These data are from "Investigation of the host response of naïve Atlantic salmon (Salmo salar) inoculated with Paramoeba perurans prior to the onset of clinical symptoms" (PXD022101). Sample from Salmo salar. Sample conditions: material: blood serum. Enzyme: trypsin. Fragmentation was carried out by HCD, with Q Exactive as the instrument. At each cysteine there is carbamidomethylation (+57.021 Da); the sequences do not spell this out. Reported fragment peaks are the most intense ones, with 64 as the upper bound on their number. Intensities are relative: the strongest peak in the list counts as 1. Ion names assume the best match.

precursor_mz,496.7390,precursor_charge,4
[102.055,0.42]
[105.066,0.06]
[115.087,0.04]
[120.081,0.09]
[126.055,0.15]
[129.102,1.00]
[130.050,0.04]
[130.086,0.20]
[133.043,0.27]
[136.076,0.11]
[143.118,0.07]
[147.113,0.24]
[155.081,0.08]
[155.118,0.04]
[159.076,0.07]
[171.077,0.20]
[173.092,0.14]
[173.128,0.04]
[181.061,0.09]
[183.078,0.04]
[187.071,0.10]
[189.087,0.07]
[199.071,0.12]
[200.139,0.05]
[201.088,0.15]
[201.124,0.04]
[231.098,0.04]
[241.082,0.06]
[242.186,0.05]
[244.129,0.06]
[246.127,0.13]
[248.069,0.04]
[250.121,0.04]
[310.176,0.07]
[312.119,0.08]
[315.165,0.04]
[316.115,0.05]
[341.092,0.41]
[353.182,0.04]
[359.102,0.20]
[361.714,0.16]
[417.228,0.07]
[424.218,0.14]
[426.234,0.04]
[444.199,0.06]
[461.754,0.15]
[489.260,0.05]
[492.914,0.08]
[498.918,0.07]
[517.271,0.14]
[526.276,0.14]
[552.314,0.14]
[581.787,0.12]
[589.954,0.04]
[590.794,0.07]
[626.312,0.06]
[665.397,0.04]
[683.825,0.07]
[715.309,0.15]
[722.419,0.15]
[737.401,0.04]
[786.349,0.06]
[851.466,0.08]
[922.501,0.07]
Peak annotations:
147.11	y1
310.18	y2
424.22	y3
552.31	y4
665.40	y5
722.42	y6
361.71	y6^2
851.47	y7
426.23	y7^2
922.50	y8
461.75	y8^2
526.28	y9^2
590.79	y10^2
626.31	y11^2
683.83	y12^2
498.92	y13^3
589.95	y15^3
129.10	y1-H2O
130.09	y1-NH3
417.23	y7-H2O^2
517.27	y9-H2O^2
581.79	y10-H2O^2
199.07	b2-H2O
359.10	b3-H2O
715.31	b6-H2O
786.35	b7-H2O
102.06	a1
189.09	a2
159.08	internal DA-CO
173.09	internal AE-CO
183.08	internal AE-H2O
187.07	internal DA
201.09	internal AE
242.19	internal IK
244.13	internal KD
248.07	internal SC
315.17	internal KDA
316.12	internal DAE
133.04	C(cam) immonium
136.08	Y immonium
Candidate peptides:
  ESCIKDAEEAEGIKNYK (0.99)
Chemical formula: C83H134N22O32S
Explained intensity: 73%
Protein match: C3/C5 convertase (LOC106569366, A0ABM3CUK0)
Species: Salmo salar
Precursor neutral mass: 1982.927 Da
Residues whose order the peaks leave open: E1-S2, C3-I4